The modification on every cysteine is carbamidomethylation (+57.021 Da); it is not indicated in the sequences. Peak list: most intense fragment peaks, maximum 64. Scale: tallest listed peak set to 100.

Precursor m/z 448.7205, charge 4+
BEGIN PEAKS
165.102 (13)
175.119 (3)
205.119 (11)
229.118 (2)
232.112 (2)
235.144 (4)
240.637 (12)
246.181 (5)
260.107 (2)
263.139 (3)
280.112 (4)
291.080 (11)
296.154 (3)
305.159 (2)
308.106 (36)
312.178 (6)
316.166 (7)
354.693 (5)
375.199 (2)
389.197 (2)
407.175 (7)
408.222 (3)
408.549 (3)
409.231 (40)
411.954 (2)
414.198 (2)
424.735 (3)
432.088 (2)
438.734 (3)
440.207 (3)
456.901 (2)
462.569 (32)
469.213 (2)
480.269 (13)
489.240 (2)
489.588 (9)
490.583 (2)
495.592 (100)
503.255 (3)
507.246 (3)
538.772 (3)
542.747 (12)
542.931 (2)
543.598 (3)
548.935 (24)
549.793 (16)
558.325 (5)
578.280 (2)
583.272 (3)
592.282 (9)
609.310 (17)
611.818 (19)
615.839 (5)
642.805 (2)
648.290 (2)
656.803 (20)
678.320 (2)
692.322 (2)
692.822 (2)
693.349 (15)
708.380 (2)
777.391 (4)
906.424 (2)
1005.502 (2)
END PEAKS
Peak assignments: 175.119 y1 | 312.178 y2 | 409.231 y3 | 205.119 y3(2+) | 480.269 y4 | 240.637 y4(2+) | 609.310 y5 | 305.159 y5(2+) | 708.380 y6 | 354.693 y6(2+) | 611.818 y10(2+) | 693.349 y11(2+) | 462.569 y11(3+) | 495.592 y12(3+) | 548.935 y13(3+) | 411.954 y13(4+) | 308.106 b2 | 407.175 b3 | 414.198 b6(2+) | 542.747 b8(2+) | 592.282 b9(2+) | 656.803 b10(2+) | 692.322 b11(2+) | 296.154 y5-H2O(2+) | 583.272 b9-H2O(2+) | 648.290 b10-NH3(2+) | 280.112 a2 | 229.118 int EV | 232.112 int CV-CO | 235.144 int VY-CO | 260.107 int CV | 263.139 int VY | 692.822 b11(2+) iso1
Top hit: FCVYTRQEVEAPHR (very high)
PTMs: only the fixed ones
Molecular formula: C78H118N24O23S
Theoretical neutral mass: 1790.8522 Da
Precursor mass error: +0.4 ppm
Backbone bonds with an ion: 11 of 13
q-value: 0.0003
Source protein: Protein Shroom2 (Shroom2, A2ALU4)
Protein positions: 1130-1143
Observed mass: 1790.853 Da
Order not shown by the fragments: T5-R6, Q7-E8

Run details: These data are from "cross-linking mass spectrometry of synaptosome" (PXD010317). The sample under study is from Mus musculus. Experimental condition: run type: fraction series; strain: C57BL/6; material: hippocampus; extract: synaptosome fraction; treatment: DSSO cross-linking; fraction: SCX fraction 19. Digested with trypsin. Acquisition: CID on LTQ Orbitrap Elite.